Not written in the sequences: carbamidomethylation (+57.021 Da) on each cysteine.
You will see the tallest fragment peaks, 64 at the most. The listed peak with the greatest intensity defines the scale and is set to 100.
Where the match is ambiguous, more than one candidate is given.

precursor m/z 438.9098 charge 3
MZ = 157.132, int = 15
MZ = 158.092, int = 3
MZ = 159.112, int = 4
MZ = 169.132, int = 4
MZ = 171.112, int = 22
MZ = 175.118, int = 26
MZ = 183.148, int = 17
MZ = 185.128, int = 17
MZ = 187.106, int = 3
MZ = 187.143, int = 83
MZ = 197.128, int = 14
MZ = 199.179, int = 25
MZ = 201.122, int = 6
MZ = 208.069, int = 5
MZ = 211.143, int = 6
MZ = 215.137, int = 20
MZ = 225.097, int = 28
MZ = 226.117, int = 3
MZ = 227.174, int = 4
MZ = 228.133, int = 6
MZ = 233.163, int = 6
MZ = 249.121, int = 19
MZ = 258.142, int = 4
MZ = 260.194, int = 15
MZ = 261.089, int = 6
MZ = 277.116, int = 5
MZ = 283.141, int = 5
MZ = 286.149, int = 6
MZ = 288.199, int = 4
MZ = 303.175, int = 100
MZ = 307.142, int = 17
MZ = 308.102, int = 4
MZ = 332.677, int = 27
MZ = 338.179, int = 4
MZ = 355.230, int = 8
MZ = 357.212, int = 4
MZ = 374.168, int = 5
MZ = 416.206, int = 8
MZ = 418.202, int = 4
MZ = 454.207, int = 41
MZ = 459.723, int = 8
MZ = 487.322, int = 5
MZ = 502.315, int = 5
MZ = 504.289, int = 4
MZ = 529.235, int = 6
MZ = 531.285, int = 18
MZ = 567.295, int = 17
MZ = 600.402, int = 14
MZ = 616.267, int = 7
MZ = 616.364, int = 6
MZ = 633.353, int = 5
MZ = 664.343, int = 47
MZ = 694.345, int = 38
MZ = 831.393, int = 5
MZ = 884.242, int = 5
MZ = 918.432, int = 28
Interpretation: VALISHYLDQR (0.99)
PTMs: none | Calculated monoisotopic mass: 1313.7092 Da | Error: -1.2 ppm | Intensity explained: 33% | Bond coverage: 8 of 10 | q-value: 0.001 | Observed mass: 1313.708 Da | Stretches of unproven order: V1-A2
Ion assignments: y(2) 303.18; y(5) 694.35; y(7) 918.43; y(1) 175.12; b(2) 171.11; y(4) 531.29; y(7)++ 459.72; y(6)++ 416.21; int HYLD 529.24; y(2)-NH3 286.15; y(3) 418.20; int ISH 338.18; y(1)-NH3 158.09

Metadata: The digestion used trypsin. Measured on Q Exactive.